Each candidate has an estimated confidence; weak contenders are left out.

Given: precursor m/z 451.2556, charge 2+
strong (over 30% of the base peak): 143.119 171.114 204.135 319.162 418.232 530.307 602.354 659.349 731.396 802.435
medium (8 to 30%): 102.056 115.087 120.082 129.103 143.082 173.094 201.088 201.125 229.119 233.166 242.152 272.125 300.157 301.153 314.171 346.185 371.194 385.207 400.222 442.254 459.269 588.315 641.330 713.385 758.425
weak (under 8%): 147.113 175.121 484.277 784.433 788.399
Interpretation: VAEALVN(+0.98)GK [99%]
Modifications: deamidation on N7
Formula: C39H68N10O14
Precursor mass error: +5.5 ppm
Cleavages seen: 8 of 8
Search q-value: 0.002
Precursor neutral mass: 900.497 Da
Ion assignments: y1 147.113 | y2 204.135 | y3 319.162 | y4 418.232 | y6 602.354 | y7 731.396 | y8 802.435 | b2 171.114 | b3 300.157 | b4 371.194 | b5 484.277 | y1-H2O 129.103 | y3-H2O 301.153 | y4-H2O 400.222 | y7-H2O 713.385 | a2 143.119 | precursor-H2O^2 442.254 | internal AE-CO 173.094 | internal AE 201.088 | internal AEA 272.125 | internal EAL 314.171 | internal AEAL 385.207 | immonium E 102.056

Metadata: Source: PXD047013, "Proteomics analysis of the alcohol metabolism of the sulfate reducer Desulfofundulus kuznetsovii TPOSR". The sample material stems from Desulfofundulus sp. TPOSR. Sample conditions: strain: TPOSR (DSM 110707); genome: GCF_011393055.1; material: cells; treatment: lactate (20 mM) as electron donor; time: mid-exponential phase. Digestion enzyme: trypsin. Which instrument and fragmentation? Orbitrap Exploris 480 and HCD.